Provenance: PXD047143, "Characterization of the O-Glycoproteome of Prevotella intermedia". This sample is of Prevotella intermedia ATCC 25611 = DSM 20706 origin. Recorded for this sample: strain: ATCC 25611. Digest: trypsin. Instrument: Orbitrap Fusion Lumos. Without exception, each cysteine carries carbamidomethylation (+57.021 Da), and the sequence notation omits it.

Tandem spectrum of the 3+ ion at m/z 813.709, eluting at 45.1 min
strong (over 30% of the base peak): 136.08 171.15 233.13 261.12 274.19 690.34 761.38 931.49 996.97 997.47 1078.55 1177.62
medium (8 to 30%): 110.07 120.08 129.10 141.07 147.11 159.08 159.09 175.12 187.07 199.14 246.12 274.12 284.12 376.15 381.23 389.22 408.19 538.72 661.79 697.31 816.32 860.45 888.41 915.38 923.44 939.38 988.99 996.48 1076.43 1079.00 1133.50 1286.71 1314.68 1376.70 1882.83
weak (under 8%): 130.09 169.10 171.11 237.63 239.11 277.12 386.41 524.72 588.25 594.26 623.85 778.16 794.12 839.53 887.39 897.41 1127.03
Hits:
1. ADPYFAN(+0.98)DETHVFAVASVDDVR (90%)
Mods: deamidation on N7
Molecular formula: C108H155N27O38
Calculated monoisotopic mass: 2438.1026 Da
Explained intensity: 66%
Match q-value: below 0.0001
Marked peaks:
y(1) +R: 175.12
y(2) +V: 274.19
y(3) +D: 389.22
y(6) +SVD: 690.34
y(7) +A: 761.38
y(8) +V: 860.45
y(9) +A: 931.49
y(10) +F: 1078.55
y(11) +V: 1177.62
y(12) +H: 1314.68
y(17)++: 923.44
y(18)++ +F: 996.97
y(20)++ +PY: 1127.03
b(2) +AD: 187.07
b(3) +P: 284.12
b(5) +YF: 594.26
a(2): 159.08
AV internal: 171.11
PY-CO internal: 233.13
TH internal: 239.11
PY internal: 261.12
DPY internal: 376.15
PYF internal: 408.19
imm. H: 110.07
imm. F: 120.08
imm. Y: 136.08
y(18)++ M+1: 997.47